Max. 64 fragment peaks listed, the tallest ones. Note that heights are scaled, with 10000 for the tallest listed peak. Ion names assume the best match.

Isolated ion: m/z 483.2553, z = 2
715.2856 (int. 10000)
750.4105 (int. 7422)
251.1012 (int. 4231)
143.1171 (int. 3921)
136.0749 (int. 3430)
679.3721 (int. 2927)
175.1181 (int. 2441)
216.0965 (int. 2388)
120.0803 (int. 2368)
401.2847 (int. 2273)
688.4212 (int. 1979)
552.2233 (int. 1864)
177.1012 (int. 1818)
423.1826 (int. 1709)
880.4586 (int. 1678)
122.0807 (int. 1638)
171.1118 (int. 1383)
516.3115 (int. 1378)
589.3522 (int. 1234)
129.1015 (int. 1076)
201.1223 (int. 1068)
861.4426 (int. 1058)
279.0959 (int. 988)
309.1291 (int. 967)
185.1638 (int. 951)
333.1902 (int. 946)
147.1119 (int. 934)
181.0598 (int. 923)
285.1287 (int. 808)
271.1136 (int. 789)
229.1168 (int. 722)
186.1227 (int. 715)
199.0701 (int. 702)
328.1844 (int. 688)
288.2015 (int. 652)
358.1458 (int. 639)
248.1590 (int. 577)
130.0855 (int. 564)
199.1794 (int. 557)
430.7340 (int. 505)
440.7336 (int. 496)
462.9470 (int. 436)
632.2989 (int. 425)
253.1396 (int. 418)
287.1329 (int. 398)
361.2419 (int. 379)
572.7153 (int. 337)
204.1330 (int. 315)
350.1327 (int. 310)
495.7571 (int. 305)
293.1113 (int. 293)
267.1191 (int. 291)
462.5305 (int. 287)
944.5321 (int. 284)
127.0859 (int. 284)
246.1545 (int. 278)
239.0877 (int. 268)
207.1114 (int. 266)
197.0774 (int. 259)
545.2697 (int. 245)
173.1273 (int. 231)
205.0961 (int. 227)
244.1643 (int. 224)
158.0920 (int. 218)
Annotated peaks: y1 at 175.12, y2 at 288.20, y3 at 401.28, y4 at 516.31, y5 at 679.37, y6 at 750.41, b2 at 216.10, b3 at 287.13, y1-NH3 at 158.09, y7-NH3 at 861.44, y7-H2O 2+ at 430.73, b2-NH3 at 199.07, int AYD at 350.13, imm(Y) at 136.07
Likeliest peptide: SQAYDLIR
Match confidence: almost certain
PTMs: none
Calculated mass: 964.4978 Da
Stretches of unproven order: S1-Q2

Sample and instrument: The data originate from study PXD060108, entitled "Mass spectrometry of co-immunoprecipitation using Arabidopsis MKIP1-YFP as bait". Sample organism: Arabidopsis thaliana. Co-immunoprecipitation with anti-YFP beads coupled to shotgun proteomics was used to identify proteins bound to the plastid protein MKIP1 in Arabidopsis lines expressing MKIP1-YFP, with untransformed wild-type (Col-0) plants as controls. Three independent experiments with multiple replicate plants were analysed separately. Sample conditions: strain: Col-0; extract: anti-YFP co-immunoprecipitate. The digestion used trypsin. Which instrument? Q Exactive. Note that fragments of known charge are reported as if singly charged.